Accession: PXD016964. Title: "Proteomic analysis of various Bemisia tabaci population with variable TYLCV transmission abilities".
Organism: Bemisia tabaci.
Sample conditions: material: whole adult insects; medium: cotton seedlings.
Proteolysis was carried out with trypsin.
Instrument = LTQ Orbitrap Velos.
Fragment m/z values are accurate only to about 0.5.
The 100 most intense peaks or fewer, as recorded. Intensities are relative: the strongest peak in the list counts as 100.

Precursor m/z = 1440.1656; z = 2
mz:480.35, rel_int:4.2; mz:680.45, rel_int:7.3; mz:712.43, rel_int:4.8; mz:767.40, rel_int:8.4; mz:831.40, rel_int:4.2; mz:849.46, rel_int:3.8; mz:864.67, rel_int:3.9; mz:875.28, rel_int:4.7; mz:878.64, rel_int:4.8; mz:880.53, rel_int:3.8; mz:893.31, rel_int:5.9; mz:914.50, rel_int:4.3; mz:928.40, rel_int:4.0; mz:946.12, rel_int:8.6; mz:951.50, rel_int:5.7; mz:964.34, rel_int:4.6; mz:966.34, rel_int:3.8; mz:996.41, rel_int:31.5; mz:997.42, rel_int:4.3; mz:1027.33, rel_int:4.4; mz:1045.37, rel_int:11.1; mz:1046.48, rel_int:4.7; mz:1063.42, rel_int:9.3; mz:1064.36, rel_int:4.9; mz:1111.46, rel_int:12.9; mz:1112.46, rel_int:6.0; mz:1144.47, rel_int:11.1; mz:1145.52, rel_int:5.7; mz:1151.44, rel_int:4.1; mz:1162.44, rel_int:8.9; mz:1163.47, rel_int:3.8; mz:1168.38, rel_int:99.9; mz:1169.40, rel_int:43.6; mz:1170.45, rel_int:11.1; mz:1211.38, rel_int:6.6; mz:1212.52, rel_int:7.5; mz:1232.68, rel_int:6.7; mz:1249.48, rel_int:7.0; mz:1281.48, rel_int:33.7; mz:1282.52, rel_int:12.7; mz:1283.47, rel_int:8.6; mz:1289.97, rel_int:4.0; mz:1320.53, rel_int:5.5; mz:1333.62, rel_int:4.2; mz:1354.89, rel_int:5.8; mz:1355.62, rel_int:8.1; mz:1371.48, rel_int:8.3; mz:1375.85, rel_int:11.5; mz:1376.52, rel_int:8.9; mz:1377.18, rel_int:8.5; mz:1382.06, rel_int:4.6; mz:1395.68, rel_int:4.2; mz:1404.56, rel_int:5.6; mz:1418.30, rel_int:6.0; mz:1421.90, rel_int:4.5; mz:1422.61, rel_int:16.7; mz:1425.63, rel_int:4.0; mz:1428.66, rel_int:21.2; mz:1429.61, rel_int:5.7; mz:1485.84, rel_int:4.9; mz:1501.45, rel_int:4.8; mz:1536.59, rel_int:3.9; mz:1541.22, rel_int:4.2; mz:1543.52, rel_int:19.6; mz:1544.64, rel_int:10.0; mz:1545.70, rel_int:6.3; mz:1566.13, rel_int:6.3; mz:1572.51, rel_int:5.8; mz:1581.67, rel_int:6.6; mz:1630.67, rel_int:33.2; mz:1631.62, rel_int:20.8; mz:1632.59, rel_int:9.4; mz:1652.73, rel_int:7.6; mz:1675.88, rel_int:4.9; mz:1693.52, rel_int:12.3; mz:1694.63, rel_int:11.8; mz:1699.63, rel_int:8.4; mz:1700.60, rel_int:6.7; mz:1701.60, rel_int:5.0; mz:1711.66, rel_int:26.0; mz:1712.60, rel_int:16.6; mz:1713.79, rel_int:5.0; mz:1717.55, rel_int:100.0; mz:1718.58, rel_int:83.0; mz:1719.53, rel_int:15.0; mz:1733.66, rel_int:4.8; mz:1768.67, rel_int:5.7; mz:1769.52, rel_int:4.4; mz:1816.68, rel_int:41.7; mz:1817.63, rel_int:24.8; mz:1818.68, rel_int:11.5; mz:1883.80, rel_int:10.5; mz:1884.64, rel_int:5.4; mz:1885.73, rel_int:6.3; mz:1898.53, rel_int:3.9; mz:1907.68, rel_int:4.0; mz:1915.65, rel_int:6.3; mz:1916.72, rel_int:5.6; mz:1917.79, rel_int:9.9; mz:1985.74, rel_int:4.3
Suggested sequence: GILGYTEDDVVSSDFIGDTQSSIFDAK [0.90]
Modifications: none
Calculated mass: 2878.3396 Da
Precursor error: -8.0 ppm
Matched intensity: 66%
Cleavages seen: 11 of 26
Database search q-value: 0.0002
Protein's organism: Bemisia tabaci
Stretches of unproven order: G1-D9, T19-Q20, S21-K27
Interpreted peaks:
767.40	y7
831.40	b8-H2O
964.34	b9
996.41	y9
997.42	y9 13C
1045.37	b10-H2O
1046.48	b10-H2O 13C
1063.42	b10
1064.36	b10 13C
1111.46	y10
1112.46	y10 13C
1144.47	b11-H2O
1145.52	b11-H2O 13C
1151.44	y11-NH3
1162.44	b11
1163.47	b11 13C
1168.38	y11
1169.40	y11 13C
1249.48	b12
1281.48	y12
1282.52	y12 13C
1428.66	y13
1429.61	y13 13C
1543.52	y14
1544.64	y14 13C
1630.67	y15
1631.62	y15 13C
1699.63	y16-H2O
1711.66	b16
1712.60	b16 13C
1717.55	y16
1718.58	y16 13C
1768.67	b17
1769.52	b17 13C
1816.68	y17
1817.63	y17 13C
1883.80	b18
1884.64	b18 13C